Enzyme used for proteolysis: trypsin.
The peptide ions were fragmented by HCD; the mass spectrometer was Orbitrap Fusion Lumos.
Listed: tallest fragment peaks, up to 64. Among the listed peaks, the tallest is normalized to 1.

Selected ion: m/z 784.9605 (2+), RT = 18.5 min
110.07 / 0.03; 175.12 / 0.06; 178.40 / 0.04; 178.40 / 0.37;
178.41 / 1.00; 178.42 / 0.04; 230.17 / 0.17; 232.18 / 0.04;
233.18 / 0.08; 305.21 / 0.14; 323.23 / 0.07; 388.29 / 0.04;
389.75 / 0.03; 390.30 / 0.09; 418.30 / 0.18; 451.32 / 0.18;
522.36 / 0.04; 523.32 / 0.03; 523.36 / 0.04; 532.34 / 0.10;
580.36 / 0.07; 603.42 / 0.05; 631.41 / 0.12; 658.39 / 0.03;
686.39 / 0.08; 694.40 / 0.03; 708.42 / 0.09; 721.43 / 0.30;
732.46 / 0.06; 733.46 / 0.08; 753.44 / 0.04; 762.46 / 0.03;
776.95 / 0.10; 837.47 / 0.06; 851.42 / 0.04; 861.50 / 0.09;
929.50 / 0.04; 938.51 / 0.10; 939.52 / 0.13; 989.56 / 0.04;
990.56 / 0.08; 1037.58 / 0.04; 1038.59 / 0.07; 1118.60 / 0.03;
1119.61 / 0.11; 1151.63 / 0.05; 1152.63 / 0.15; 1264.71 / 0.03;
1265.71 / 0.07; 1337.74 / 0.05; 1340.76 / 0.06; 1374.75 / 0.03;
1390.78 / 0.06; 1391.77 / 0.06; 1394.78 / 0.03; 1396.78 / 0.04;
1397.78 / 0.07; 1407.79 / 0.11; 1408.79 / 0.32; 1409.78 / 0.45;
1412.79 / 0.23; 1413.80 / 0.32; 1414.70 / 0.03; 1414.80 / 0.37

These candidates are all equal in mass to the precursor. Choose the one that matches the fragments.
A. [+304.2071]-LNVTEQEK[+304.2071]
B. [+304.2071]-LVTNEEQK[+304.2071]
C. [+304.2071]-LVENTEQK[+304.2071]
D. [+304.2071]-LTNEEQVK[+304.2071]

A

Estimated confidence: 99%
Interpreted peaks: {"305.21": "tag ion", "390.30": "a1", "418.30": "b1", "451.32": "y1", "532.34": "b2", "580.36": "y2", "603.42": "a3", "631.41": "b3", "708.42": "y3", "732.46": "b4", "837.47": "y4", "861.50": "b5", "938.51": "y5", "989.56": "b6", "1037.58": "y6", "1118.60": "b7", "1151.63": "y7"}